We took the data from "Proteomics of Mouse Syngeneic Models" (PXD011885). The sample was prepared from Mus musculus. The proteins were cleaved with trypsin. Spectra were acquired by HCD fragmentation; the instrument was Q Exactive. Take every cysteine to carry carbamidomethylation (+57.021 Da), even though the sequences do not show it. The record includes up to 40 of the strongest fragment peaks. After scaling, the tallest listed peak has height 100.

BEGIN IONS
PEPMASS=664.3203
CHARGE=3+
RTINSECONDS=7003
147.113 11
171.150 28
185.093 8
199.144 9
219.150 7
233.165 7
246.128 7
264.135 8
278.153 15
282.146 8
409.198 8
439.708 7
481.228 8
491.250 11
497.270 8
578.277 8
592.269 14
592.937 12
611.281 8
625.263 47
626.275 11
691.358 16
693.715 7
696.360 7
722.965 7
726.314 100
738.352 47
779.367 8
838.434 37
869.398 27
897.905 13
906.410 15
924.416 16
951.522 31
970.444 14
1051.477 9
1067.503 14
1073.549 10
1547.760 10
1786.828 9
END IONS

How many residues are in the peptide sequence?
18 residues.

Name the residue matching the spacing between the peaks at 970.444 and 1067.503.
The difference is 97.059, which corresponds to proline (P), residue mass 97.053.

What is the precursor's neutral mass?
1989.939 Da; that is (m/z − 1.00728) times 3.

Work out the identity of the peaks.
147.113 -> y1 | 278.153 -> y2 | 409.198 -> y3 | 625.263 -> y5 | 738.352 -> y6 | 869.398 -> y7 | 970.444 -> y8 | 1067.503 -> y9 | 199.144 -> b2 | 171.150 -> a2 | 264.135 -> internal PPS-H2O | 282.146 -> internal PPS

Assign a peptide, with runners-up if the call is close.
VVPPSPMTDPTMLTDMMK
Conf.: very high